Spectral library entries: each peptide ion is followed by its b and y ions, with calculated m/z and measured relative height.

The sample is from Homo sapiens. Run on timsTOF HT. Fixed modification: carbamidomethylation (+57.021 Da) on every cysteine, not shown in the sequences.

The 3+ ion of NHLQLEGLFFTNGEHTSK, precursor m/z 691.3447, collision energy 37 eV
234.145 2 y2
247.130 10 b4²⁺
252.109 31 b2
303.672 9 b5²⁺
329.661 8 y6²⁺
335.193 19 y3
365.193 31 b3
368.193 9 b6²⁺
386.683 9 y7²⁺
396.704 16 b7²⁺
437.207 11 y8²⁺
453.246 15 b8²⁺
472.251 18 y4
493.252 38 b4
510.741 15 y9²⁺
526.780 7 b9²⁺
584.275 19 y10²⁺
600.314 4 b10²⁺
601.294 16 y5
606.336 41 b5
640.817 4 y11²⁺
650.838 11 b11²⁺
658.315 39 y6
669.328 9 y12²⁺
707.859 7 b12²⁺
733.849 13 y13²⁺
735.378 26 b6
736.370 9 b13²⁺
772.358 47 y7
790.391 7 y14²⁺
792.400 100 b7
854.420 9 y15²⁺
869.421 8 b15²⁺
873.406 83 y8
905.484 93 b8
910.963 17 y16²⁺
919.945 11 b16²⁺
963.461 7 b17²⁺
1020.474 56 y9
1052.552 30 b9
1167.543 20 y10
1199.621 7 b10
1337.648 4 y12
1466.691 5 y13
1579.775 9 y14
1600.775 4 b14

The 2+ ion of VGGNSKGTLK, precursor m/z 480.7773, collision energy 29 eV
214.119 90 b3
361.245 98 y3
415.194 54 b5
418.266 56 y4
543.289 85 b6
546.361 100 y5
600.310 67 b7
633.393 74 y6
701.358 59 b8
747.436 77 y7
804.457 32 y8
861.479 98 y9

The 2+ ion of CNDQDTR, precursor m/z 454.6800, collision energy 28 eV
276.167 66 y2
391.194 92 y3
519.252 100 y4
633.193 55 b5
634.279 72 y5
748.322 70 y6

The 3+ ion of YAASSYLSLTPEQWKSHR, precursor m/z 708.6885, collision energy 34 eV
200.109 6 y3²⁺
235.108 29 b2
264.156 10 y4²⁺
306.145 26 b3
312.178 7 y2
393.177 23 b4
399.210 21 y3
421.225 10 y6²⁺
480.209 12 b5
527.305 6 y4
534.273 100 y8²⁺
584.797 31 y9²⁺
641.339 10 y10²⁺
643.272 17 b6
684.855 85 y11²⁺
713.384 24 y5
741.397 83 y12²⁺
756.356 5 b7
822.928 46 y13²⁺
841.443 10 y6
843.388 3 b8
866.444 53 y14²⁺
909.960 57 y15²⁺
945.479 31 y16²⁺
956.472 5 b9
970.485 10 y7
975.473 19 b17²⁺
980.997 26 y17²⁺
1057.520 14 b10
1067.538 63 y8
1168.586 21 y9
1281.670 5 y10
1368.702 13 y11
1481.786 5 y12

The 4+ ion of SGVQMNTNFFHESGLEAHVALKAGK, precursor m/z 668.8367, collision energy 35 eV
204.134 100 y2
244.129 49 b3
275.171 46 y3
372.188 79 b4
403.266 66 y4
412.261 88 y8²⁺
447.780 75 y9²⁺
503.228 93 b5
512.301 42 y10²⁺
516.350 89 y5
587.388 55 y6
640.870 79 y13²⁺
686.456 49 y7
705.391 50 y14²⁺
768.830 33 b14²⁺
773.920 96 y15²⁺
823.515 75 y8
847.455 35 y16²⁺
894.552 55 y9
920.989 68 y17²⁺
1028.534 42 y19²⁺
1085.556 55 y20²⁺
1193.700 31 y12
1280.732 39 y13
1546.834 35 y15

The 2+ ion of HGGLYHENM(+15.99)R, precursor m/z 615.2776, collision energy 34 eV
252.109 54 b3
322.154 31 y2
365.193 100 b4
436.197 74 y3
528.257 26 b5
565.240 36 y4
665.315 46 b6
702.299 84 y5
794.358 33 b7
865.362 46 y6
908.401 75 b8
978.446 31 y7
1035.468 31 y8
1055.436 51 b9
1092.489 53 y9

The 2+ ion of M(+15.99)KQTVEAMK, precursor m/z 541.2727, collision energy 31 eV
278.153 59 y2
349.190 39 y3
478.233 100 y4
505.244 23 b4
577.301 30 y5
604.312 88 b5
678.349 49 y6
804.392 29 b7
806.408 80 y7
934.503 52 y8
935.432 48 b8

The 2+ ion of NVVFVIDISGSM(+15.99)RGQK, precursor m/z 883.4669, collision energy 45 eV
214.119 69 b2
275.171 48 y2
313.187 89 b3
332.193 27 y3
460.255 58 b4
488.294 40 y4
559.324 71 b5
635.329 51 y5
672.408 24 b6
722.361 49 y6
779.383 48 y7
787.435 100 b7
866.415 40 y8
900.519 54 b8
979.499 60 y9
987.551 41 b9
1094.526 29 y10
1207.610 83 y11
1278.640 18 b12
1306.678 30 y12
1453.747 26 y13

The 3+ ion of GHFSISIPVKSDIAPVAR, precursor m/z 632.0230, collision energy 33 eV
342.156 28 b3
429.188 46 b4
442.277 78 y4
478.780 96 y9²⁺
513.314 70 y5
528.314 42 y10²⁺
576.840 52 y11²⁺
577.322 100 b11²⁺
626.398 54 y6
629.304 19 b6
633.382 52 y12²⁺
634.835 72 b12²⁺
676.898 69 y13²⁺
741.425 23 y7
742.388 24 b7
776.956 98 y15²⁺
828.457 81 y8
850.491 83 y16²⁺
938.509 29 b9
956.552 52 y9
1055.621 35 y10
1152.674 53 y11
1153.636 37 b11
1352.790 59 y13
1465.874 54 y14